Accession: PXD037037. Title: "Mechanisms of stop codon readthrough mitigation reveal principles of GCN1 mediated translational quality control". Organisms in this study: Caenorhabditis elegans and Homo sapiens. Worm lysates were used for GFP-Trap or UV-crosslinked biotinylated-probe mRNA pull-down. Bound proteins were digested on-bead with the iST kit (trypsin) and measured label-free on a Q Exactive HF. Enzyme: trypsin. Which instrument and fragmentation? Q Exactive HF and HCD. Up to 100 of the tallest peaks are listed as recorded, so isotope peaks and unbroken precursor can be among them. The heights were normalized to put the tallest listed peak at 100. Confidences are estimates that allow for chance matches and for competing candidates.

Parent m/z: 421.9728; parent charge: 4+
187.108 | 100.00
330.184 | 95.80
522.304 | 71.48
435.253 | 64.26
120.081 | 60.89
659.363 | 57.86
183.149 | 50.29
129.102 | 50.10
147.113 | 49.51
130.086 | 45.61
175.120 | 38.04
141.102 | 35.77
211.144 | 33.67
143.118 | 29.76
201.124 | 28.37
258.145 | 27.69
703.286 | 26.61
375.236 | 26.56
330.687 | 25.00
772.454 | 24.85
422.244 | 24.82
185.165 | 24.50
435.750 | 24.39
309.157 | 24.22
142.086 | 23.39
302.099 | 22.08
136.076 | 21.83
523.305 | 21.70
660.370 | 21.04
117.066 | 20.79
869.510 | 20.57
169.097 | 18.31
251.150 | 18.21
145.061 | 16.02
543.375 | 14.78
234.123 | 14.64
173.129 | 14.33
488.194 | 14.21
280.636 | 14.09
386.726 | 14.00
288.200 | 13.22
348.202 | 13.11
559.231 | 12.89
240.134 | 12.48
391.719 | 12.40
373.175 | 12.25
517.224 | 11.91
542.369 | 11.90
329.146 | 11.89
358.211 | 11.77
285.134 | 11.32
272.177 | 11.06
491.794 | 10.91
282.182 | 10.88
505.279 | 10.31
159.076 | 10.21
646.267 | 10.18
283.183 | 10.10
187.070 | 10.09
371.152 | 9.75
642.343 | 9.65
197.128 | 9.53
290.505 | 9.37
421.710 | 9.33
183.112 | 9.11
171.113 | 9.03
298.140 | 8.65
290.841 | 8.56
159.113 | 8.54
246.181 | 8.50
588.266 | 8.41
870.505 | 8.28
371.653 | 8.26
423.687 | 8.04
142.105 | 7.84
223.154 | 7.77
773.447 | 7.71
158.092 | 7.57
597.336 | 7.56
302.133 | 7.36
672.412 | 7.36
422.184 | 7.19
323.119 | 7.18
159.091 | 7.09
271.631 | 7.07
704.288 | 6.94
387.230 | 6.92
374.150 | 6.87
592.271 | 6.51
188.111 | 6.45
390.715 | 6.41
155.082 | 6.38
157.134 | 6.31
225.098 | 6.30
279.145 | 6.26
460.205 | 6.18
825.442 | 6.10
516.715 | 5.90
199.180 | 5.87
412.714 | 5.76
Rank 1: GSAK(+58.01)DADLPLHFSIR
Confidence: favoured
Neutral mass: 1683.862 Da
Ion assignments: 330.184 = y5^2+, 522.304 = y4, 435.253 = y7^2+, 120.081 = imm. F, 659.363 = y5, 175.120 = y1, 703.286 = b7, 375.236 = y3, 330.687 = y5^2+ M+1, 772.454 = y6, 435.750 = y7^2+ M+1, 302.099 = int. DAD, 523.305 = y4 M+1, 660.370 = y5 M+1, 117.066 = a2, 869.510 = y7, 145.061 = b2, 386.726 = y6^2+, 288.200 = y2, 348.202 = int. PLH, 373.175 = int. AK(+58.01)D, 517.224 = b5, 358.211 = y3-17, 491.794 = y8^2+, 505.279 = y4-17, 642.343 = y11^2+, 290.505 = y7^3+, 290.841 = y7^3+ M+1, 588.266 = b6, 870.505 = y7 M+1, 158.092 = y1-17, 704.288 = b7 M+1, 387.230 = y6^2+ M+1, 460.205 = int. SAK(+58.01)D